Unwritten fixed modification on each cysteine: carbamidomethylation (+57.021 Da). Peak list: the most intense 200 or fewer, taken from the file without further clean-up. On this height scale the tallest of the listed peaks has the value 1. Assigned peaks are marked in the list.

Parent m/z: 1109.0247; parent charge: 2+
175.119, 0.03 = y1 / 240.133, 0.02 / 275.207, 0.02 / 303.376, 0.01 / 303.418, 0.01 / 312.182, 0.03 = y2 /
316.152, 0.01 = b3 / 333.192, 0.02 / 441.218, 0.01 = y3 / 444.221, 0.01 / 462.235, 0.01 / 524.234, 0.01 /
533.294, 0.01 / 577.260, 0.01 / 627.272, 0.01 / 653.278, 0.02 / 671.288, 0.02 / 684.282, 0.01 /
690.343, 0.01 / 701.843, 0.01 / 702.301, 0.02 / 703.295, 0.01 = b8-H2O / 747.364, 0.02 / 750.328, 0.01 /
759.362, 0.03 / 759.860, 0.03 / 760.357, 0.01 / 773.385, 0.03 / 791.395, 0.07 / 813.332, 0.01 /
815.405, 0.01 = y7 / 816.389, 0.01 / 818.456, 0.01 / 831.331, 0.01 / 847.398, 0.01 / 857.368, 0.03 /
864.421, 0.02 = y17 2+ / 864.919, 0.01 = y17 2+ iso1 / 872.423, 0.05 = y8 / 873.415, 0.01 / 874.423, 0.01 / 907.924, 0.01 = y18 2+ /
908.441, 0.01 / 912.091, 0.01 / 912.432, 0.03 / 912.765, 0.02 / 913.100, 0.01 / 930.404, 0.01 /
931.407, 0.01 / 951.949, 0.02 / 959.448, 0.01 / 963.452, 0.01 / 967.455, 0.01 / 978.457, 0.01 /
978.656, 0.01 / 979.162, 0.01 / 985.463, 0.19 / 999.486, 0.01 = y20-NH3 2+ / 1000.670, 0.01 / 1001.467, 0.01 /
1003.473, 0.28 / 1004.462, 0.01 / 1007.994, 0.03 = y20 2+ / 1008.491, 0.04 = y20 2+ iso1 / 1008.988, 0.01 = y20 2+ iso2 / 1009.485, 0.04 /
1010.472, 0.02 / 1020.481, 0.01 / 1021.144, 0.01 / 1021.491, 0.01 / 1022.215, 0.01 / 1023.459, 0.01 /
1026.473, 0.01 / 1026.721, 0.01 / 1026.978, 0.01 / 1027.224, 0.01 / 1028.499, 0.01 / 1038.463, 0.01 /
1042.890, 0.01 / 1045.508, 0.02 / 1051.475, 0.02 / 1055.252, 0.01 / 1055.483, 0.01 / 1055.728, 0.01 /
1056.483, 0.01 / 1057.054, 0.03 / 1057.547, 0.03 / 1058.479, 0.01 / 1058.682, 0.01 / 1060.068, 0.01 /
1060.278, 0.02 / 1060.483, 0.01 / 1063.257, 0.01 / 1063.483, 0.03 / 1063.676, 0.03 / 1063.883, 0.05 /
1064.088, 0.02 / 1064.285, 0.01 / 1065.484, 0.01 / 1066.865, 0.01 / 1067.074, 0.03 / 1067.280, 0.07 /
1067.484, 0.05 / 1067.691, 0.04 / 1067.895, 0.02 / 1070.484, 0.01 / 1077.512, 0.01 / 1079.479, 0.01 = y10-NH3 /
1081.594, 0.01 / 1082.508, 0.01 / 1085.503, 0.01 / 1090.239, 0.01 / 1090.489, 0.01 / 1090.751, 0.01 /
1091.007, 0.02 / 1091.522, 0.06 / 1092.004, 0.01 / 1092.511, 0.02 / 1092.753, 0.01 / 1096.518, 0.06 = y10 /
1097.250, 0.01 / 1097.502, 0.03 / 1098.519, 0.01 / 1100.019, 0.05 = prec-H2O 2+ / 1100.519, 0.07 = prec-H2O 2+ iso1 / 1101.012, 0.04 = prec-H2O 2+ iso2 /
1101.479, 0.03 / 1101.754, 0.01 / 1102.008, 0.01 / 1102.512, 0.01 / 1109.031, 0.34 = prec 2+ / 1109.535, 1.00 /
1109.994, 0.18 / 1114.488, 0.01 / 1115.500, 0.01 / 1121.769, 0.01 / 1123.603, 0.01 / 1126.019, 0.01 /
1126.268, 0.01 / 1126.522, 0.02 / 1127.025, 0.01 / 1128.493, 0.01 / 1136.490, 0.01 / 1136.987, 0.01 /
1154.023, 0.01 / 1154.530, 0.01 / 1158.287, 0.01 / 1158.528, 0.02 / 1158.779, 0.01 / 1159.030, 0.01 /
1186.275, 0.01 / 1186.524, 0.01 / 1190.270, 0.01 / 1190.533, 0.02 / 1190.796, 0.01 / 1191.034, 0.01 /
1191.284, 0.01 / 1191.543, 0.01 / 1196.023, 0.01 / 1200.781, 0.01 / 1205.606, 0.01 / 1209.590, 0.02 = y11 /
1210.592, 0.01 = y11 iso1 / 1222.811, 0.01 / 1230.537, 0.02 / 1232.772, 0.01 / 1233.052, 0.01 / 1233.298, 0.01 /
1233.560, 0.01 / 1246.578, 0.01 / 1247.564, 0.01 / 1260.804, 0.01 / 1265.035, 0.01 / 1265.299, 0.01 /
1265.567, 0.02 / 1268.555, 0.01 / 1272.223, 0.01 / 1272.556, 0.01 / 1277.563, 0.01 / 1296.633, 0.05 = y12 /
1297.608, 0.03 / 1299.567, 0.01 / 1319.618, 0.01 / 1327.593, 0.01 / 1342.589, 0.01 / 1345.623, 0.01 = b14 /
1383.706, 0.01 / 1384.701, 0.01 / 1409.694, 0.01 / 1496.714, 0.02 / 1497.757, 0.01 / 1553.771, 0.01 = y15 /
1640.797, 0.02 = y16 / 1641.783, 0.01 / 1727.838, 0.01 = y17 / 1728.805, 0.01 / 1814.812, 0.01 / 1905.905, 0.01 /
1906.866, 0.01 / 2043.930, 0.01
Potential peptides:
#1 SDLSSSSGSLSLSHGSSSLEHR: 99%
PTMs: none; Elemental formula: C88H145N29O38; Mass error: +1.9 ppm; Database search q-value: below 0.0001; Species: Homo sapiens; Precursor neutral mass: 2216.035 Da; Residues the ladder does not order: S1-D2, G8-L10, S13-H14, S16-L19

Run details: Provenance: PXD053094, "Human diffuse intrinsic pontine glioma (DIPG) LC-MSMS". The sample originates from Homo sapiens. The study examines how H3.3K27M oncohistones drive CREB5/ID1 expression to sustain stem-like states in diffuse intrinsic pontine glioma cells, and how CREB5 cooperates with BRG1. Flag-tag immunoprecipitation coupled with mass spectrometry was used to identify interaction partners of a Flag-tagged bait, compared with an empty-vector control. Sample conditions: material: anti-Flag immunoprecipitate from whole-cell lysate; extract: Flag affinity pull-down, SDS-PAGE gel bands. Digest: trypsin. Spectra were acquired by HCD fragmentation; the instrument was Q Exactive HF.